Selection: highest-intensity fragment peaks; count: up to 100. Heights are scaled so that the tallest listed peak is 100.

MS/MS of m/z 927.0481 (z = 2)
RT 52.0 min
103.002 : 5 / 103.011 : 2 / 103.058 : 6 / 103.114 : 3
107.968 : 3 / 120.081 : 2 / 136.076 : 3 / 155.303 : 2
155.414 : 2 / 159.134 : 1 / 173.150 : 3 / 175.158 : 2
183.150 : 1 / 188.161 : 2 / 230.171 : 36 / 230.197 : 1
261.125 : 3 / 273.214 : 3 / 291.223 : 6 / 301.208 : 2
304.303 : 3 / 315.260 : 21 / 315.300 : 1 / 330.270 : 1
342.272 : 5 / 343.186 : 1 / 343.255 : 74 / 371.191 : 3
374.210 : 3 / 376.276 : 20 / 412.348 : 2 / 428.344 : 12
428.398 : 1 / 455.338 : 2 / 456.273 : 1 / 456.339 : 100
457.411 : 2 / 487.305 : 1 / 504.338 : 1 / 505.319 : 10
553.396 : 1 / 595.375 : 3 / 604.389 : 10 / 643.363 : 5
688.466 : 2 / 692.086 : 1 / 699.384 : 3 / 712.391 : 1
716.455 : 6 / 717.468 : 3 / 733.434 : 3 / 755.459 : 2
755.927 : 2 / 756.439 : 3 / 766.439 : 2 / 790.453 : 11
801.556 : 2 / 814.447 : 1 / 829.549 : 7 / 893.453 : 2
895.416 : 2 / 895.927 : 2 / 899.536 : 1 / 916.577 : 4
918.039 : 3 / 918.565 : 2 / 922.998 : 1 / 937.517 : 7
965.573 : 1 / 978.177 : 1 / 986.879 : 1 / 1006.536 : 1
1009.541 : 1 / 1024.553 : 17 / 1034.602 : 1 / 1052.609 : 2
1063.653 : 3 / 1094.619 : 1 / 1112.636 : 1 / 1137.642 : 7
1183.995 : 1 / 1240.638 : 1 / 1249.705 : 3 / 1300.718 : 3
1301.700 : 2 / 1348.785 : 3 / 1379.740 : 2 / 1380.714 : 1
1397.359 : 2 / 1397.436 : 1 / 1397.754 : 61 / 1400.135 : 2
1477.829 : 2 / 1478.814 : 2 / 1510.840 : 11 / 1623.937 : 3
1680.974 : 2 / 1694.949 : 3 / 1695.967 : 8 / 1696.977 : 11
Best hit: [TMT6plex]-IIPYLSFGEVEK[TMT6plex] (99%)
Modified residues: a TMT 6/10/11-plex tag on the N-terminus and a TMT 6/10/11-plex tag on K12; Backbone bonds with an ion: 11 of 11; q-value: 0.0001; Neutral mass: 1852.082 Da
Peak annotations:
- 456.339: b2
- 343.255: b1
- 1397.754: y10
- 230.171: cleaved tag
- 315.260: a1
- 376.276: y1
- 1024.553: y7
- 428.344: a2
- 1510.840: y11
- 790.453: y5
- 604.389: y3
- 505.319: y2
- 1137.642: y8
- 937.517: y6
- 829.549: b5
- 716.455: b4
- 916.577: b6
- 136.076: immonium Y
- 261.125: PY internal
- 699.384: y10^2
- 918.039: prec-18^2
- 1249.705: b9
- 1300.718: y9
- 374.210: IPY internal
- 733.434: y4
- 1348.785: b10
- 1063.653: b7
- 1477.829: b11
- 755.927: y11^2
- 120.081: immonium F
- 1379.740: y10-18
- 688.466: a4
- 1380.714: y10-17
- 1006.536: y7-18
- 487.305: y2-18
- 553.396: b3

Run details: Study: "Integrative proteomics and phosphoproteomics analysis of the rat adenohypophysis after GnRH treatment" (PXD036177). The sample analysed here came from Rattus norvegicus. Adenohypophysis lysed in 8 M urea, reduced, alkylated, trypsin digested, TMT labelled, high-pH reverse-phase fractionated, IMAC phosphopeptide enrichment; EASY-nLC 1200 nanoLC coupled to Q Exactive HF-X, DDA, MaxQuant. Recorded for this sample: material: adenohypophysis; multiplexed conditions: negative control and GnRH (gonadorelin) treated. The proteins underwent trypsin digestion. Method used for fragmentation: HCD.